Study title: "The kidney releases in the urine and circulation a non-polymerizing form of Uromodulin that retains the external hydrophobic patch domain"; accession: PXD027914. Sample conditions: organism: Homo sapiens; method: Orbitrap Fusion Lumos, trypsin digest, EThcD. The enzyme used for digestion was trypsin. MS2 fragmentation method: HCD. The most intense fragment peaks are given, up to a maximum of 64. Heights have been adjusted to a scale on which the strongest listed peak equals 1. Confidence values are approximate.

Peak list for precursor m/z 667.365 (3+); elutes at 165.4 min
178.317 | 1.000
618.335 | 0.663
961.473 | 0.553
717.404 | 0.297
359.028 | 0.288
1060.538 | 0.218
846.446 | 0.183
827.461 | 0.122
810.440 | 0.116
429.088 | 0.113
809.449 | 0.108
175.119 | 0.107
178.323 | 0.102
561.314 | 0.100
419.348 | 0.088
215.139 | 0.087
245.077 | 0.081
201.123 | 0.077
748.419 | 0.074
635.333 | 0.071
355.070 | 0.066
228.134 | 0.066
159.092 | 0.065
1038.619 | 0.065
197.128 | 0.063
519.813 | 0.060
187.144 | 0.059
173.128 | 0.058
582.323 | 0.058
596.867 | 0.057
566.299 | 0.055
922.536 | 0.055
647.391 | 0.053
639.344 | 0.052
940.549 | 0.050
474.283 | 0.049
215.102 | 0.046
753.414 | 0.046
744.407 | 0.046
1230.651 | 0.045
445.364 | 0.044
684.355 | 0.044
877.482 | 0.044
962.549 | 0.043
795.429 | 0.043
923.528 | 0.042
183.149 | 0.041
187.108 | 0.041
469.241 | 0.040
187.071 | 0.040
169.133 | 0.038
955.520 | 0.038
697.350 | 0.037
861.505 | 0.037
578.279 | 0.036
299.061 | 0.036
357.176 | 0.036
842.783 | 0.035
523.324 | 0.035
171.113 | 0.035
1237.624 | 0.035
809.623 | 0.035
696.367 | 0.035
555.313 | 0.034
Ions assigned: 175.119: y1 +R; 474.283: y3 +WL; 561.314: y4 +S; 618.335: y5 +G; 717.404: y6 +V; 846.446: y7 +E; 961.473: y8 +D; 1060.538: y9 +V; 1230.651: y11 +GL; 215.139: b2 +IT; 827.461: b9; 940.549: b10 +L; 197.128: b2-H2O; 582.323: b6-H2O; 639.344: b7-H2O; 753.414: b8-NH3; 809.449: b9-H2O; 810.440: b9-NH3; 922.536: b10-H2O; 187.144: a2; 171.113: GL internal; 173.128: TV-CO internal; 187.108: VD-CO internal; 201.123: TV internal; 215.102: VD internal; 228.134: GLG internal; 245.077: DE internal; 159.092: imm W
Peptide call: ITANTVGLGLVDEVGSWLR, secure
Chemical formula: C89H146N24O28
Calculated monoisotopic mass: 1999.0738 Da
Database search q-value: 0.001
Observed mass: 1999.073 Da
Residues whose order the peaks leave open: I1-T2, A3-L8, W17-L18